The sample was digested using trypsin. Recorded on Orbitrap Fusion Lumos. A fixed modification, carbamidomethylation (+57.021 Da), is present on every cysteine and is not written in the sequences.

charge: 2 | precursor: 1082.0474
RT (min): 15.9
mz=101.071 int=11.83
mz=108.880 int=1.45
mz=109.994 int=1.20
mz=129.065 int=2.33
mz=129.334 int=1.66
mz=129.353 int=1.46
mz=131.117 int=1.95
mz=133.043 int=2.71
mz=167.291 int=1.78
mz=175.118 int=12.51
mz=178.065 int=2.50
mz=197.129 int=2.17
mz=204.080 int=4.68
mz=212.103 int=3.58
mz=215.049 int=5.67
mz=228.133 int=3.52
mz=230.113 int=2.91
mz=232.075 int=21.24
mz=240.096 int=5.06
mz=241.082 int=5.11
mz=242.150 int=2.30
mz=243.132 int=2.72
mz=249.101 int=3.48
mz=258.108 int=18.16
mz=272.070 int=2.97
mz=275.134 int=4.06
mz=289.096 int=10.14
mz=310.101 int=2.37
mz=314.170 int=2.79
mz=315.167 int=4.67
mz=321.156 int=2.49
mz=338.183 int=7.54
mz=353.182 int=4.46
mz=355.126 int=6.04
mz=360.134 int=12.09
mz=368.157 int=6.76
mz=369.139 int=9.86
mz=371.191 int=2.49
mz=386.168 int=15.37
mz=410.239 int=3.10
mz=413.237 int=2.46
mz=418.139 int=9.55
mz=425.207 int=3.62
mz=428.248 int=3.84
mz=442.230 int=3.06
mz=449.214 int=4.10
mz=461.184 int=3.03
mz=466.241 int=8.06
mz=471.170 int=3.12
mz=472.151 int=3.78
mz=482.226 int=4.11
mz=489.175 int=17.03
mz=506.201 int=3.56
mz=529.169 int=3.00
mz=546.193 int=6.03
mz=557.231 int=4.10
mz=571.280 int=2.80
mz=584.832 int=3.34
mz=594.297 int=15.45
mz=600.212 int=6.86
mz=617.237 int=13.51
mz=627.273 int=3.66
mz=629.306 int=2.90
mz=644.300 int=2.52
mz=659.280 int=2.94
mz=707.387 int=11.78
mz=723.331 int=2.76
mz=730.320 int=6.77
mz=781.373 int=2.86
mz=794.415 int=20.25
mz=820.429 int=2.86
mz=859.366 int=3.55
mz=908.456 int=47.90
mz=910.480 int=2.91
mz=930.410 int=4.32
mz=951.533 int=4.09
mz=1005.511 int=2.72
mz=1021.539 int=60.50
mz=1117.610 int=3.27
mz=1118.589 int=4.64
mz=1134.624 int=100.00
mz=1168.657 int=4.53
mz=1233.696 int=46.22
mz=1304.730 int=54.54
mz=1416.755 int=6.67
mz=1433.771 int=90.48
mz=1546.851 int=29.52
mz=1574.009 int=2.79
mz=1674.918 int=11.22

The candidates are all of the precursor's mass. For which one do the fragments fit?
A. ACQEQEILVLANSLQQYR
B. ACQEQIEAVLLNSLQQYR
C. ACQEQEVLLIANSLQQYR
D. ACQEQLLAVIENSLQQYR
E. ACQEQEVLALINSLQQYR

Candidate B.

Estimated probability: 99%
Identified fragments: y_9+ (1134.624), y_12+ (1433.771), y_8+ (1021.539), y_11+ (1304.730), y_7+ (908.456), y_10+ (1233.696), y_13+ (1546.851), b_2+ (232.075), y_6+ (794.415), int(QE) (258.108), b_4+ (489.175), y_4+ (594.297), int(QEQ) (386.168), b_5+ (617.237), y_1+ (175.118), b_3+ (360.134), immonium Q (101.071), y_5+ (707.387), y_14+ (1674.918), int(CQ) (289.096), int(CQE) (418.139), y_3+ (466.241), y_2+ (338.183), b_5-NH3+ (600.212), b_6+ (730.320), int(QEQ-H2O) (368.157), y_12-NH3+ (1416.755), int(CQEQ) (546.193), int(QE-H2O) (240.096), a_2+ (204.080), int(LNS) (315.167), int(EQI-H2O) (353.182), b_8+ (930.410), y_3-NH3+ (449.214), int(LLNS) (428.248), b_4-NH3+ (472.151), b_7+ (859.366), int(LN) (228.133), y_9-NH3+ (1117.610), b_4-H2O+ (471.170), int(QIEA) (442.230), a_4+ (461.184), int(QE-CO) (230.113), int(IEA) (314.170), int(IE) (243.132), immonium C(cam) (133.043), int(EQI) (371.191), y_2-NH3+ (321.156), int(IEAV) (413.237), int(QI) (242.150)